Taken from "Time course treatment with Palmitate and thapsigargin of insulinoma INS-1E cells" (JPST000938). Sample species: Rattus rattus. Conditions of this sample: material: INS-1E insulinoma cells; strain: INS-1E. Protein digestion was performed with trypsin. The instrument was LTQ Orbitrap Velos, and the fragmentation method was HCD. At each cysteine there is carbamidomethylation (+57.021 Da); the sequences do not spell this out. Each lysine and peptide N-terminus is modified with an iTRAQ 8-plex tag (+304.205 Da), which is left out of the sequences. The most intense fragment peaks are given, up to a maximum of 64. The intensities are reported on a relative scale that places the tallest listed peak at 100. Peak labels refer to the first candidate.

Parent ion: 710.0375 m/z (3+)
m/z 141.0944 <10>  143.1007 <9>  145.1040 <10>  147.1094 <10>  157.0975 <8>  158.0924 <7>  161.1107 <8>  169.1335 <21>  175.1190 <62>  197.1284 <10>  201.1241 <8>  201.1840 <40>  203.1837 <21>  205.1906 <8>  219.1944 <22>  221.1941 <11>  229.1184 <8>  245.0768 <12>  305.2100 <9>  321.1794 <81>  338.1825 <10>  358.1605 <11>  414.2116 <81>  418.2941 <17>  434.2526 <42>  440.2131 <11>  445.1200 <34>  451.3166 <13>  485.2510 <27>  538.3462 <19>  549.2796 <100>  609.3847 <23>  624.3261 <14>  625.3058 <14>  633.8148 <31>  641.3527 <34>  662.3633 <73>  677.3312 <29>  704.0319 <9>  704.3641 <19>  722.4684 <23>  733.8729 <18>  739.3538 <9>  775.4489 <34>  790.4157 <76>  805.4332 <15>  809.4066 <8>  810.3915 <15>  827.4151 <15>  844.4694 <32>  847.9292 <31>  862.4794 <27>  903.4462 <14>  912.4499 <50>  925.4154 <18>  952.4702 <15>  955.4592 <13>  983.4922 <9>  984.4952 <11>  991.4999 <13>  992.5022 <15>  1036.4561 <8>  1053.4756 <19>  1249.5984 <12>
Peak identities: y(1) (175.1190), y(2) (338.1825), y(3) (485.2510), y(4) (641.3527), y(4)²⁺ (321.1794), y(6) (827.4151), y(6)²⁺ (414.2116), y(10)²⁺ (633.8148), y(11)²⁺ (677.3312), y(12)²⁺ (733.8729), y(13)²⁺ (790.4157), y(14)²⁺ (847.9292), b(1) (434.2526), b(2) (549.2796), b(3) (662.3633), b(4) (775.4489), b(5) (862.4794), y(1)-NH3 (158.0924), y(4)-NH3 (624.3261), y(5)-NH3 (739.3538), y(6)-H2O (809.4066), y(6)-NH3 (810.3915), y(7)-NH3 (925.4154), y(8)-NH3 (1053.4756), y(10)-NH3 (1249.5984), y(10)-NH3²⁺ (625.3058), b(5)-H2O (844.4694), precursor-H2O³⁺ (704.0319), precursor-NH3³⁺ (704.3641), PV-CO internal (169.1335), PV internal (197.1284), LS internal (201.1241), DL internal (229.1184), PVQD internal (440.2131), intact tag (305.2100)
Likeliest peptide: EDLLSPVQDADRFYR (near certain)
Modifications: only the fixed ones; Elemental formula: C87[13C]7H146N25[15N]O30; Calculated monoisotopic mass: 2127.0903 Da; Error: +0.2 ppm; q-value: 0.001; Protein: SLIT and NTRK-like family, member 5 (Slitrk5, M0R9U3); Order taken from the database: P6-D9, A10-D11